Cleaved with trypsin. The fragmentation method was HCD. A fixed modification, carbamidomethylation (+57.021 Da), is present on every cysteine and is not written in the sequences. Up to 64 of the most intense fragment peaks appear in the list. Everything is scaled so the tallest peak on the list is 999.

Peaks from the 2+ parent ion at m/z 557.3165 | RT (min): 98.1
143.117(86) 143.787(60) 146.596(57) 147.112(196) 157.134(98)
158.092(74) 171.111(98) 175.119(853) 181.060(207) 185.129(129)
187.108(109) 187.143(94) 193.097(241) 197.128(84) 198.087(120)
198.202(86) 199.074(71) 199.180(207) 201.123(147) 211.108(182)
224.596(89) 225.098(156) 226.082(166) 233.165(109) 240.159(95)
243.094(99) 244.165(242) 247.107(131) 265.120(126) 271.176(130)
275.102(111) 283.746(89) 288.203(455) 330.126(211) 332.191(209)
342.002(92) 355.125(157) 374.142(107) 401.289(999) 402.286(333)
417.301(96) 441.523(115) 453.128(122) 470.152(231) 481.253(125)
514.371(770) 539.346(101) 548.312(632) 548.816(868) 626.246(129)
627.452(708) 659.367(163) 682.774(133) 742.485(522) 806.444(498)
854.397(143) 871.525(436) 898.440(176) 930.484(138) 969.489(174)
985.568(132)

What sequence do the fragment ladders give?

The precursor ion (m/z 557.3165, charge 2+) has a neutral mass of 1112.618 Da.

Beginning at water plus a proton (19.018), read the y ions from the C-terminus:
y1 175.119: +156.101 = R
y2 288.203: +113.084 = L/I
y3 401.289: +113.086 = L/I
y4 514.371: +113.082 = L/I
y5 627.452: +113.081 = L/I
y6 742.485: +115.033 = D
y7 871.525: +129.040 = E
y8 985.568: +114.043 = N
From the end of the y ladder to the whole peptide (MH+): 128.06 = Q

Record: peptide QNEDLIILR, matched; mass 1112.619 Da, calculated. The masses do not tell L from I, so that choice is not read from the ladders.

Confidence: high
Fragment annotation: 158.092 [y1-17], 175.119 [y1], 225.098 [b2-18], 226.082 [b2-17], 271.176 [y2-17], 288.203 [y2], 355.125 [b3-17], 401.289 [y3], 470.152 [b4-17], 514.371 [y4], 548.312 [prec-18^2], 627.452 [y5], 742.485 [y6], 871.525 [y7], 985.568 [y8]